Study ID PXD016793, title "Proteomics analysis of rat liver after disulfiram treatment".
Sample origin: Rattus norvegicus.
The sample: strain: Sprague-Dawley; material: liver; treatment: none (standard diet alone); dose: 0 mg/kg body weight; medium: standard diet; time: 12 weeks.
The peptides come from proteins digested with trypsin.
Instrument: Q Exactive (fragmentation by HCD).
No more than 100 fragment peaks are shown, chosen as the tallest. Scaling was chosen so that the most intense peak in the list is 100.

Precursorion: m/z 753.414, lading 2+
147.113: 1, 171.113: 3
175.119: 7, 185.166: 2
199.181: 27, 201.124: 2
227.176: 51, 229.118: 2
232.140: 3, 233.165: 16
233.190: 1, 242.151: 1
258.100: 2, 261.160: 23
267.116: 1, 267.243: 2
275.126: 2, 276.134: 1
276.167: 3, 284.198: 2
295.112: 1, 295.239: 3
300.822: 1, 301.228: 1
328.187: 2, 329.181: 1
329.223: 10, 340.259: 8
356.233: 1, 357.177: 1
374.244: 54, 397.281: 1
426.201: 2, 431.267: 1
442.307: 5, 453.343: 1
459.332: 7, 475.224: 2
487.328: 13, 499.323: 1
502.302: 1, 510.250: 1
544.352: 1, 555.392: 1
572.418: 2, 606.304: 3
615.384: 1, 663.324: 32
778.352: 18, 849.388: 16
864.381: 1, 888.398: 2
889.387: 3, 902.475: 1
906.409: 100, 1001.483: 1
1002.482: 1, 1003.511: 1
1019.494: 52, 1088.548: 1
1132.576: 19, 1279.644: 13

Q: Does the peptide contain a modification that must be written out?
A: The answer is yes: carbamidomethylation on C11.

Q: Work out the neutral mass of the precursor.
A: In daltons, 1504.813, from (m/z − 1.00728) × 2.

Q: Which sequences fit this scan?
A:
* LLFLLGADGGC[Carbamidomethyl]ITR, 99%

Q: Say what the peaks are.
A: 171.113 -> int. LG, 175.119 -> y1, 199.181 -> a2, 227.176 -> b2, 233.165 -> int. LF-28, 242.151 -> int. LGA, 261.160 -> int. LF, 276.167 -> y2, 284.198 -> int. LLG, 356.233 -> b3-18, 357.177 -> int. LGAD, 374.244 -> b3, 431.267 -> int. FLLG, 459.332 -> a4, 487.328 -> b4, 510.250 -> y10^2, 606.304 -> y5, 663.324 -> y6, 778.352 -> y7, 849.388 -> y8, 888.398 -> y9-18, 889.387 -> y9-17, 906.409 -> y9, 1001.483 -> y10-18, 1002.482 -> y10-18 iso1, 1019.494 -> y10, 1132.576 -> y11, 1279.644 -> y12

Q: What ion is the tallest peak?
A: The identity of the m/z 906.409 peak is y9: the last 9 residues (GADGGCITR), charge 1+.

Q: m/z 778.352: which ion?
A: The peak at m/z 778.352 is assigned to y7, which represents the last 7 residues (DGGCITR), charge 1+.

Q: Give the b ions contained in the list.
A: b2, b3 and b4.